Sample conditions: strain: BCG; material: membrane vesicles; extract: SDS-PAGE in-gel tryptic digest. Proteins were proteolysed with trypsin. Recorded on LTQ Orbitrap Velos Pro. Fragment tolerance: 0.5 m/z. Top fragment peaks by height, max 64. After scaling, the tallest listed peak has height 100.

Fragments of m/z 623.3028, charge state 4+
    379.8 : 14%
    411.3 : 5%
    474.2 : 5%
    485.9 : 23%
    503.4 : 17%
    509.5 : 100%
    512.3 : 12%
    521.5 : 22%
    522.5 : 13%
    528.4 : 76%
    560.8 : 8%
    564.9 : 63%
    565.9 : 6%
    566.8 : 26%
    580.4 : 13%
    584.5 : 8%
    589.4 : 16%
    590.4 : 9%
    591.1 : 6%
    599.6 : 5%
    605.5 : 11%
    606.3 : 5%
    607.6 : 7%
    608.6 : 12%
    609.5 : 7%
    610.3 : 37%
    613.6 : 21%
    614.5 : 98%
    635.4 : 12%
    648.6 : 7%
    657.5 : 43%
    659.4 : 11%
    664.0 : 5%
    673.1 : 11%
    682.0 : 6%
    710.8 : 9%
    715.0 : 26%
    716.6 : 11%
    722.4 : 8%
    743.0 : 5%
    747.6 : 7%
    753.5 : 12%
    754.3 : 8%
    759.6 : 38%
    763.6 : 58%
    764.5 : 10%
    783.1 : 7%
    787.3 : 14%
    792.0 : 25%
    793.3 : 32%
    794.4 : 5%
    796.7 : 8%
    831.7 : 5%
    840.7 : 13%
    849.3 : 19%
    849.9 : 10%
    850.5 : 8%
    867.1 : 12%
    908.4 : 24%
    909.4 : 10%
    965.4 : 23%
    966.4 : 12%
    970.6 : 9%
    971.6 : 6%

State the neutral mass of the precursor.
2489.182 Da, where the mass equals 4 times (m/z − 1.00728).

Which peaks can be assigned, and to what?
y3 at 411.3, y4 at 512.3, y5 at 659.4, y6²⁺ at 379.8, y8 at 970.6, y8²⁺ at 485.9, y9²⁺ at 521.5, y10²⁺ at 564.9, y12²⁺ at 657.5, y13²⁺ at 715.0, y14²⁺ at 763.6, y14³⁺ at 509.5, y15²⁺ at 792.0, y15³⁺ at 528.4, y16²⁺ at 849.3, y16³⁺ at 566.8, y21³⁺ at 759.6, b5 at 635.4, b6 at 722.4, b8 at 908.4, b9 at 965.4, b11²⁺ at 589.4, b13²⁺ at 682.0, b17²⁺ at 867.1, b11-H2O²⁺ at 580.4, b7 or y22³⁺ at 793.3, b8 iso1 at 909.4, b9 iso1 at 966.4, y8 iso1 at 971.6

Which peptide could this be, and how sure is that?
LTKYESADGPDGQSAPDVFTVHR
Est. probability: 99%
Lower-ranked matches: none in contention